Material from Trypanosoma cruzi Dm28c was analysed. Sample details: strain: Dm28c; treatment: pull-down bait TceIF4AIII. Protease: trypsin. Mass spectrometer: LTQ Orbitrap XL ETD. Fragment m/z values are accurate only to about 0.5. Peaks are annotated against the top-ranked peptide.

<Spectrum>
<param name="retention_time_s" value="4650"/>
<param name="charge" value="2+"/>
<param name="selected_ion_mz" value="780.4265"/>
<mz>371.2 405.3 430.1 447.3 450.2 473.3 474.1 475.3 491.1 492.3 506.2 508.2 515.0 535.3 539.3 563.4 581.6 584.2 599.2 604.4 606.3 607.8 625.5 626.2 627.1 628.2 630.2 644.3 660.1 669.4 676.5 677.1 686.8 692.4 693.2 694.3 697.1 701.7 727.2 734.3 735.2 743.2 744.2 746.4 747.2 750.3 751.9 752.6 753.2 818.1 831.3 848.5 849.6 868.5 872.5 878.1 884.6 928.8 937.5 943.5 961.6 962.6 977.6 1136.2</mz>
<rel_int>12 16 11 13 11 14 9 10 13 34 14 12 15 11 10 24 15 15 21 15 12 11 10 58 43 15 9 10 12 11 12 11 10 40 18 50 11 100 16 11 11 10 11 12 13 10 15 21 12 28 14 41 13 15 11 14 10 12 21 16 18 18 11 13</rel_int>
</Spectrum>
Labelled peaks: y13++ 701.7; b7-H2O 694.3; y8 848.5; y13-H2O++ 692.4; y4 492.3; b6 599.2; b10-H2O 937.5; y9 961.6; y3 405.3; y8 iso1 849.6; y6 676.5; b9 884.6; y4-NH3 475.3
Proposed peptides:
1) SAPETILATALSMVR [90%]
PTMs: none
Molecular formula: C67H118N18O22S
Share of listed intensity explained: 34%
Bonds covered: 6 of 14
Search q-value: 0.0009